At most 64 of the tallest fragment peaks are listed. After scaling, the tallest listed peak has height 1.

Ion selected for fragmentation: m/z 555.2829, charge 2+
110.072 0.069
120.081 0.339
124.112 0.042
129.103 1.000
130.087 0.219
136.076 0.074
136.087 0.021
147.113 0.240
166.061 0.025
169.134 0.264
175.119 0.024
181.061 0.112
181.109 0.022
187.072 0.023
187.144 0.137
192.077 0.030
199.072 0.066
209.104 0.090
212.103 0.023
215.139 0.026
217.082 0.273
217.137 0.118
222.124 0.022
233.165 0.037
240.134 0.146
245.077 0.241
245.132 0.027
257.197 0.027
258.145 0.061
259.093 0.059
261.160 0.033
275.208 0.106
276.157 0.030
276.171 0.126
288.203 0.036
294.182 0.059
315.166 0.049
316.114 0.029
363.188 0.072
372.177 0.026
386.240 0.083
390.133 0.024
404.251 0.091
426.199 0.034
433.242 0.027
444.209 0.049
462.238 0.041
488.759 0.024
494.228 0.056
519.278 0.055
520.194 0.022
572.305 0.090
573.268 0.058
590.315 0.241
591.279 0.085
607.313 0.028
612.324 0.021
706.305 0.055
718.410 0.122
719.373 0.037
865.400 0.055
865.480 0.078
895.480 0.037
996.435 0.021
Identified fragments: 129.103 [y1-H2O]; 120.081 [imm(F)]; 147.113 [y1]; 130.087 [y1-NH3]; 276.171 [b2]; 404.251 [y3]; 386.240 [y3-H2O]; 258.145 [y2-H2O]; 573.268 [int(EWKE)]; 719.373 [y5]; 276.157 [y2]
Candidate sequences: {"KFDEWKEK": "fairly confident"}
Formula: C52H76N12O15
Theoretical neutral mass: 1108.5553 Da
Error: -3.7 ppm
Backbone bonds with an ion: 5 of 7
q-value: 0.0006
Protein: Cilium assembly protein DZIP1L (Dzip1l, Q499E4)
Organism: Mus musculus
Precursor neutral mass: 1108.551 Da
Stretches of unproven order: K1-F2, E4-W5
Probably mixed in: LMEEIMSEK, 2+, precursor 555.26. Ions: 245.132 [b2]; 363.188 [y3]; 494.228 [y4]; 607.313 [y5]; 865.400 [y7]; 996.435 [y8]

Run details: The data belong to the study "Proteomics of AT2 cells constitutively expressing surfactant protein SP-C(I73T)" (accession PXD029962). The specimen is from Mus musculus. Proteomic comparison of isolated lung alveolar type 2 cells from postnatal day 21 mice. Mice carry the surfactant protein C I73T knock-in mutation, with or without AT2-specific Emc3 deletion, and are compared with controls. The aim is to see how Emc3 loss changes the proteome altered by the mutation. Experimental condition: strain: C57BL/6J; material: isolated lung alveolar type 2 cells; genotype: Sftpc I73T knock-in (I73T/CreERT). The proteins were cleaved with trypsin. These are HCD spectra acquired on Q Exactive HF.